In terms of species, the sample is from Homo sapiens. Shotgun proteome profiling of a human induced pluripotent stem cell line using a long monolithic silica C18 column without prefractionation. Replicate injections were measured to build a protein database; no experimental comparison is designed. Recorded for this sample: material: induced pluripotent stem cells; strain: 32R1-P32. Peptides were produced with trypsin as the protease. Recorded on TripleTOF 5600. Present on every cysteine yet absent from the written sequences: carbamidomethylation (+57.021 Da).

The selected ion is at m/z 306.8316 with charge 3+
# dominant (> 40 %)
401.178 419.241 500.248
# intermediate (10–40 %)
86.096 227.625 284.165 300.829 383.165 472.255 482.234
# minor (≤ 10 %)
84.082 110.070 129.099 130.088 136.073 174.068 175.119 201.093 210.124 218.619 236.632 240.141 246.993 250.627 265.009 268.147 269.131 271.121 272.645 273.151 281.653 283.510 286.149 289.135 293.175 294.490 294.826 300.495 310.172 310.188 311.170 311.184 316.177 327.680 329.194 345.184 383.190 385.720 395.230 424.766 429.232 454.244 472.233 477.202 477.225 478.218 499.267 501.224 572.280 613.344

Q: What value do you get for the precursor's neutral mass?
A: Using (m/z − 1.00728) × 3, the mass is 917.473 Da.

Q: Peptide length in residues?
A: It contains 7 residues.

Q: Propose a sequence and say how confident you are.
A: ERDVIMR (95%)

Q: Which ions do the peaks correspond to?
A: imm L/I (86.096), y1 (175.119), b3 2+ (201.093), y3 2+ (210.124), b4 2+ (250.627), b2 (286.149), y2-NH3 (289.135), parent-H2O 3+ (300.829), b3-H2O (383.165), y6 2+ (395.230), b3 (401.178), y3 (419.241), b4-H2O (482.234), b4 (500.248)